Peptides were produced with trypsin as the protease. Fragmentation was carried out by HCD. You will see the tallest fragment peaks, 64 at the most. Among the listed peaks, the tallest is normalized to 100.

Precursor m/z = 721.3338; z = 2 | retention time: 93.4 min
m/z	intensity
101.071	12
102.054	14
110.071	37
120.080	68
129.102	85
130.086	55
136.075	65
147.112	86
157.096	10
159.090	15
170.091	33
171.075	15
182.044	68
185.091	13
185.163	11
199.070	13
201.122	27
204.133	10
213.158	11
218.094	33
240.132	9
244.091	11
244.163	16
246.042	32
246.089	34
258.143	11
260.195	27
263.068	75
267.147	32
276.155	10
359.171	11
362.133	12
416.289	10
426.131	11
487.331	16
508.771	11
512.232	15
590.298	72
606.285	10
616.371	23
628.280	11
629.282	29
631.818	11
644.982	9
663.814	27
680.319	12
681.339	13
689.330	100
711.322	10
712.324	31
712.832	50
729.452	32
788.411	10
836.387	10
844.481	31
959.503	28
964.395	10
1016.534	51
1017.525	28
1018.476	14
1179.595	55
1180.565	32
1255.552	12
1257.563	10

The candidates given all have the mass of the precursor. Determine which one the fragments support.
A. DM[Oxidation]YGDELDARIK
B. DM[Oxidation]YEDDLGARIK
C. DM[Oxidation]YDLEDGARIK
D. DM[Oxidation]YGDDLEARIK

D
Count of matched b and y ions: 12 for A, 10 for B, 11 for C and 14 for D.

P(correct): 0.99
Matched peaks:
imm E	102.054
y1-H2O	129.102
y1-NH3	130.086
imm Y	136.075
y1	147.112
b2-CH4SO	199.070
y2	260.195
b2	263.068
b3-CH4SO	362.133
y3	416.289
b3	426.131
y4	487.331
y9 2+	508.771
y10 2+	590.298
y5	616.371
y11-CH4SO 2+	631.818
y11 2+	663.814
p-CH4SO 2+	689.330
p-H2O 2+	712.324
p-H2O 2+ 13C	712.832
y6	729.452
y7	844.481
y8	959.503
y9	1016.534
y10	1179.595